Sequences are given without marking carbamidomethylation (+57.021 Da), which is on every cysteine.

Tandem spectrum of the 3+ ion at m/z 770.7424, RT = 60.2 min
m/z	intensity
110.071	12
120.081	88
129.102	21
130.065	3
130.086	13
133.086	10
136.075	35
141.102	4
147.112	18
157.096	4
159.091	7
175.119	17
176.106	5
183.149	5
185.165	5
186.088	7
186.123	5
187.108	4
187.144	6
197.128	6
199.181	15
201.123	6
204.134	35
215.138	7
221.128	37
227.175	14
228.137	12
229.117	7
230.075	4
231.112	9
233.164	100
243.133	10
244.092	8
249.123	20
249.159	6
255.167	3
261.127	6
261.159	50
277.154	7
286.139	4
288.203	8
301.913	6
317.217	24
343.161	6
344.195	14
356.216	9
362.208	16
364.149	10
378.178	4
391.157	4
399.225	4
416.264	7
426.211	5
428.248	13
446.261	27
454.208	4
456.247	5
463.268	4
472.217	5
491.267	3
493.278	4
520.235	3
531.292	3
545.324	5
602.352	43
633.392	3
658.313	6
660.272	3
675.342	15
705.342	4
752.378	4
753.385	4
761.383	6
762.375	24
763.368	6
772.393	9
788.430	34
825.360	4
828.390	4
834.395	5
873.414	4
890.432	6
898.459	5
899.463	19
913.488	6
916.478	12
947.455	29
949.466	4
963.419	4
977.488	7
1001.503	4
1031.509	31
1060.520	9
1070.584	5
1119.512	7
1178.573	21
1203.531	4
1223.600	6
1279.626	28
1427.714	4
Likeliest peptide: ILELYLNEVYLGQSGSDQIR
Confidence: 0.99
Mods: none
Chemical formula: C103H164N26O34
Theoretical neutral mass: 2309.1903 Da
Precursor error: +6.5 ppm
Intensity explained: 17%
Bonds covered: 11 of 19
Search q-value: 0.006
Annotated peaks:
m/z 136.075: Y immonium
m/z 175.119: y1
m/z 199.181: a2
m/z 227.175: b2
m/z 288.203: y2
m/z 356.216: b3
m/z 416.264: y3
m/z 531.292: y4
m/z 658.313: y6-NH3
m/z 675.342: y6
m/z 762.375: y7
m/z 873.414: y8-NH3
m/z 890.432: y8
m/z 947.455: y9
m/z 1070.584: b9-NH3
m/z 1223.600: y11

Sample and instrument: Cleavage enzyme: trypsin. Instrument: Q Exactive; fragmentation: HCD.